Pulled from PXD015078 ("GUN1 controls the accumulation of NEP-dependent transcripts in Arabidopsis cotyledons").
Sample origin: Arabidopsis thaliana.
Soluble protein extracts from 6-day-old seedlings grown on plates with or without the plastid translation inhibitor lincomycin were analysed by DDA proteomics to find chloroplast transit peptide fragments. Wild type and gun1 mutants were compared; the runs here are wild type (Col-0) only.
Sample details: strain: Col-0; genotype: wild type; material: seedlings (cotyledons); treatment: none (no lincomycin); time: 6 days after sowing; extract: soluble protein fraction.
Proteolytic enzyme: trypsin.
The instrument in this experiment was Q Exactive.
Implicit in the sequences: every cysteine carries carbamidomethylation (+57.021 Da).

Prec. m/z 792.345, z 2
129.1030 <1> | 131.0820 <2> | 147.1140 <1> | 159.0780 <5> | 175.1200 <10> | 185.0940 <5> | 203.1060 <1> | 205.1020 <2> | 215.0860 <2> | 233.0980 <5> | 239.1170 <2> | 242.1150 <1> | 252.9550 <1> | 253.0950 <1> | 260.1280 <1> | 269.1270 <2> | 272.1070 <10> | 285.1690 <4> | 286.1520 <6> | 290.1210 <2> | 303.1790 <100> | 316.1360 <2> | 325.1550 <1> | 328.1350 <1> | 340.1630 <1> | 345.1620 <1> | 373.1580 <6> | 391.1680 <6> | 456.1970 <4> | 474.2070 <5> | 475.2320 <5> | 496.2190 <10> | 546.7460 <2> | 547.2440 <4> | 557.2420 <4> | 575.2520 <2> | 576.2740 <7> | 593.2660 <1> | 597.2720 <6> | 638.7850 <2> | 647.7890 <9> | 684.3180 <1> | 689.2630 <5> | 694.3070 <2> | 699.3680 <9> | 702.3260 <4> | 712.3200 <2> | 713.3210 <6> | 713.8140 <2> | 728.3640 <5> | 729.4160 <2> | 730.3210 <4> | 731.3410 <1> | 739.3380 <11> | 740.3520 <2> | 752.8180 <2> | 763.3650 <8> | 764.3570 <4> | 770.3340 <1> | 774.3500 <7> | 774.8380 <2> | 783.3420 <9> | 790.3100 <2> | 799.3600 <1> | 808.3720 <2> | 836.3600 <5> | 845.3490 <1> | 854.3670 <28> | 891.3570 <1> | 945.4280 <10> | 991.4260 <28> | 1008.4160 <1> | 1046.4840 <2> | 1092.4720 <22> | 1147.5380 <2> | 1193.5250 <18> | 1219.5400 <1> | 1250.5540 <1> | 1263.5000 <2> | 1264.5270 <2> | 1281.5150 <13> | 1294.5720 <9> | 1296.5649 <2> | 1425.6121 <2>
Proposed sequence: GTMTTTHS[Formyl]YTGDQR
P(correct): 90%
Mods: formylation on S8; Formula: C63H98N20O26S; Matched intensity: 78%; Bonds covered: 11 of 13; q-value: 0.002; Observed mass: 1582.675 Da; Order not fixed by the main ion series: G1-T2, G11-D12
Ion assignments:
* 175.1200 = y1 +R
* 303.1790 = y2 +Q
* 475.2320 = y4 +GD
* 576.2740 = y5 +T
* 739.3380 = y6 +Y
* 854.3670 = y7 +S[Formyl]
* 991.4260 = y8 +H
* 496.2190 = y8^2+
* 1092.4720 = y9 +T
* 546.7460 = y9^2+
* 1193.5250 = y10 +T
* 597.2720 = y10^2+
* 1294.5720 = y11 +T
* 647.7890 = y11^2+
* 1425.6121 = y12 +M
* 713.3210 = y12^2+
* 159.0780 = b2 +GT
* 290.1210 = b3 +M
* 391.1680 = b4 +T
* 593.2660 = b6 +TT
* 730.3210 = b7 +H
* 845.3490 = b8 +S[Formyl]
* 1008.4160 = b9 +Y
* 1281.5150 = b12 +TGD
* 285.1690 = y2-H2O
* 286.1520 = y2-NH3
* 836.3600 = y7-H2O
* 638.7850 = y11-H2O^2+
* 272.1070 = b3-H2O
* 373.1580 = b4-H2O
* 474.2070 = b5-H2O
* 575.2520 = b6-H2O
* 712.3200 = b7-H2O
* 1263.5000 = b12-H2O
* 131.0820 = a2
* 702.3260 = a7
* 783.3420 = prec-H2O^2+
* 185.0940 = int TT-H2O
* 203.1060 = int TT
* 205.1020 = int TM-CO
* 215.0860 = int TM-H2O
* 233.0980 = int TM
* 239.1170 = int TH
* 253.0950 = int HS[Formyl]
* 340.1630 = int TTH